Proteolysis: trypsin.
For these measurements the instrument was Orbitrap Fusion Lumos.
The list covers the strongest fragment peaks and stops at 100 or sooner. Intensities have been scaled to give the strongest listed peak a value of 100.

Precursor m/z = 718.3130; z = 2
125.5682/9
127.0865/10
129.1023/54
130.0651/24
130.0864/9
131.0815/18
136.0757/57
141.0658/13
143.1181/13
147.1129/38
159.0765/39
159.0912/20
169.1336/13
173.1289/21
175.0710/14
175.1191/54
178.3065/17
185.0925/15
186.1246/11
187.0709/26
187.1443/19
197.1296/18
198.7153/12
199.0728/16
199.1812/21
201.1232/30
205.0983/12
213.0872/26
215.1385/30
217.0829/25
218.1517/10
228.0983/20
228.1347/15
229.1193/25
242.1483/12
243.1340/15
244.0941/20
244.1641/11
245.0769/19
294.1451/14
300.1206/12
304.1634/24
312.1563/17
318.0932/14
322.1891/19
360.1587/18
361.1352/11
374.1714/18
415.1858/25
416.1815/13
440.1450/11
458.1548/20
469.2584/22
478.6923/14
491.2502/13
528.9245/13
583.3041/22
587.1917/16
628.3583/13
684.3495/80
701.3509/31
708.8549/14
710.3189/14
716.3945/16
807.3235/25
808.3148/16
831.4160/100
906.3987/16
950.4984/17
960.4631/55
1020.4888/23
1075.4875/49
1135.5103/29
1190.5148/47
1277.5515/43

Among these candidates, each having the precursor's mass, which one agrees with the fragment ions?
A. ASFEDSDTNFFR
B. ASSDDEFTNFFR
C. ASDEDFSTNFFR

B
b and y ions with a match: 7 for A, 12 for B and 7 for C.

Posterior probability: 99%
Marked peaks: 175.1191 y1 | 322.1891 y2 | 469.2584 y3 | 583.3041 y4 | 684.3495 y5 | 831.4160 y6 | 960.4631 y7 | 1075.4875 y8 | 1190.5148 y9 | 1277.5515 y10 | 159.0765 b2 | 361.1352 b4 | 141.0658 b2-18 | 228.0983 b3-18 | 458.1548 b5-18 | 587.1917 b6-18 | 131.0815 a2 | 318.0932 internal SDD